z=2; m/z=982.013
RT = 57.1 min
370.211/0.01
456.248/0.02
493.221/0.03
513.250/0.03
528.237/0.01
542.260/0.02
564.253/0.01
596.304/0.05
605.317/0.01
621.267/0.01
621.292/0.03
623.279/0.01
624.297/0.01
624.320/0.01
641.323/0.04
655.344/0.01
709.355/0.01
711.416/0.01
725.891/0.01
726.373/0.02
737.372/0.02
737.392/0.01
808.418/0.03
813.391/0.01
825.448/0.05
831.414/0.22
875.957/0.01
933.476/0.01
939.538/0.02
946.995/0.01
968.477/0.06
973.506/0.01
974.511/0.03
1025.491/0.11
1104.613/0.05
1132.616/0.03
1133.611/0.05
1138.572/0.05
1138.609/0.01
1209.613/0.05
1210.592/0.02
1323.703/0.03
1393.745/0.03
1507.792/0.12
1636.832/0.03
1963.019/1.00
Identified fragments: 456.248: b4, 493.221: y4, 513.250: y10(2+), 564.253: y5, 596.304: y12-H2O(2+), 605.317: y12(2+), 621.267: y6, 624.297: b7-NH3, 641.323: b7, 725.891: y15(2+), 737.392: b8-NH3, 808.418: b9-NH3, 813.391: y8-H2O, 825.448: b9, 831.414: y8, 968.477: y9, 973.506: precursor-NH3(2+), 1025.491: y10, 1104.613: a12, 1132.616: b12, 1138.572: y11, 1209.613: y12, 1393.745: y14, 1507.792: y16, 1636.832: y17, 1963.019: precursor
ID: VNIEGGAIALGHPLGASGC[Propionamide]R 0.99
Modified residues: propionamide on C19
Monoisotopic mass: 1962.0105 Da
Explained intensity: 85%
Source protein: Acetyl-CoA acetyltransferase, cytosolic (ACAT2, Q9BWD1)
Measured neutral mass: 1962.011 Da

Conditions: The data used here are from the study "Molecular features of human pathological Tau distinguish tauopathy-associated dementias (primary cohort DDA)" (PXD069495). The sample was obtained from Homo sapiens. Digestion enzyme: trypsin. The peptides were measured on timsTOF Pro.